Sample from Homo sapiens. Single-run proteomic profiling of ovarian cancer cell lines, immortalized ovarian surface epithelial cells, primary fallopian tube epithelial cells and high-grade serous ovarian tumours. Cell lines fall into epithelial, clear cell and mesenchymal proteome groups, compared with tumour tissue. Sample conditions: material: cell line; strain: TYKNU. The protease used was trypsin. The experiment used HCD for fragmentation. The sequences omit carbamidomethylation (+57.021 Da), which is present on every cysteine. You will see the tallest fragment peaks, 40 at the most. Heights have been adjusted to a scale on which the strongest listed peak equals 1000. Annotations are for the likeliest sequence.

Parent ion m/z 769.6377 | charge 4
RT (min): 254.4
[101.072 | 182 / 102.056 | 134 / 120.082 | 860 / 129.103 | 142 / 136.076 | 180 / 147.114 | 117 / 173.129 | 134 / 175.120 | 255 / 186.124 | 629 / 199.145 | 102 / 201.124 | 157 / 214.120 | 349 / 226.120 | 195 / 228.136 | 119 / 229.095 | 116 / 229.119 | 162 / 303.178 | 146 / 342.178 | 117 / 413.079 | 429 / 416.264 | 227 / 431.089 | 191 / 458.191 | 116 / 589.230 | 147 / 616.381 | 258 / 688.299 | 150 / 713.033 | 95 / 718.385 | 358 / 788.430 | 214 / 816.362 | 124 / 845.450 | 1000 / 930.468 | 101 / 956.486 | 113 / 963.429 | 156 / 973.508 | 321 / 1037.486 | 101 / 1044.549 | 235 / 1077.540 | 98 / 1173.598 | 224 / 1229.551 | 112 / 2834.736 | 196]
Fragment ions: imm. Q at 101.072; imm. E at 102.056; imm. F at 120.082; internal TV-CO at 173.129; y1 at 175.120; a2 at 186.124; internal TV at 201.124; b2 at 214.120; internal VQ at 228.136; internal NN at 229.095; internal VE at 229.119; y2 at 303.178; internal INN at 342.178; y3 at 416.264; b4 at 458.191; b5 at 589.230; y5 at 616.381; b6 at 688.299; y7 at 788.430; b7 at 816.362; y8 at 845.450; y9-NH3 at 956.486; b8 at 963.429; y9 at 973.508; y10 at 1044.549; y11 at 1173.598
First choice: NVEDMVQFINNILDGTVEAQGGDSILQR (0.99)
Molecular formula: C130H211N37O47S; Mass error: +7.7 ppm; Source protein: Protein disulfide-isomerase TMX3 (TMX3, Q96JJ7); Residues: 328-355; Measured neutral mass: 3074.522 Da